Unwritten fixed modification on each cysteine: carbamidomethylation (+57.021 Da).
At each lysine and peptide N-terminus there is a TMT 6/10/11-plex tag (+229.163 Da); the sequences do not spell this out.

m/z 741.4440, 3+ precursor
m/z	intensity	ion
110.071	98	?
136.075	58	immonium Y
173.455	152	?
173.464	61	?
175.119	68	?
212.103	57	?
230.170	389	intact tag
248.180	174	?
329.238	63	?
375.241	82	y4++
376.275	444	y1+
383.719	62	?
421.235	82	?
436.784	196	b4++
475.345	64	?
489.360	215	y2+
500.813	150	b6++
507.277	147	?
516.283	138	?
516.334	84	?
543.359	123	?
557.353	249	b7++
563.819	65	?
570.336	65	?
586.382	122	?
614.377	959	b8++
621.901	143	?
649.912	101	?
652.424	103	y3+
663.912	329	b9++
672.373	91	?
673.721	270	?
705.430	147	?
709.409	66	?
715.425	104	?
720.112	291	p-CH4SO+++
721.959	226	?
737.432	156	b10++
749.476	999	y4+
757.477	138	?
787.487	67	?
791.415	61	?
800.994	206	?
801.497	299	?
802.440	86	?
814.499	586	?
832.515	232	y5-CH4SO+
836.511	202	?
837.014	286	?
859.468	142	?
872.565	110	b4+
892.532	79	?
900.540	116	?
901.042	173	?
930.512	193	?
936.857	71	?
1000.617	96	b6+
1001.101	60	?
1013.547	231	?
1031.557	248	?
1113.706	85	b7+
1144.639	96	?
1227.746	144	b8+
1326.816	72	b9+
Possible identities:
  KAVDAGLNVM[Oxidation]PYIK, probability 99%
Calculated mass: 2221.3113 Da; Explained intensity: 47%; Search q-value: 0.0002; Order taken from the database: K1-D4, A5-G6

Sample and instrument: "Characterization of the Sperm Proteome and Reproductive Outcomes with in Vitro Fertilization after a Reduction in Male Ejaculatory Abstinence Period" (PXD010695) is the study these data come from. Organism(s): Homo sapiens. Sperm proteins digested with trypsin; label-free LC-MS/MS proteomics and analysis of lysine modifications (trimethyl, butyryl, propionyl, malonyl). The sample: material: sperm from semen; clinical group: normal. The peptides come from proteins digested with trypsin. Fragmentation by HCD; spectra measured on Orbitrap Fusion.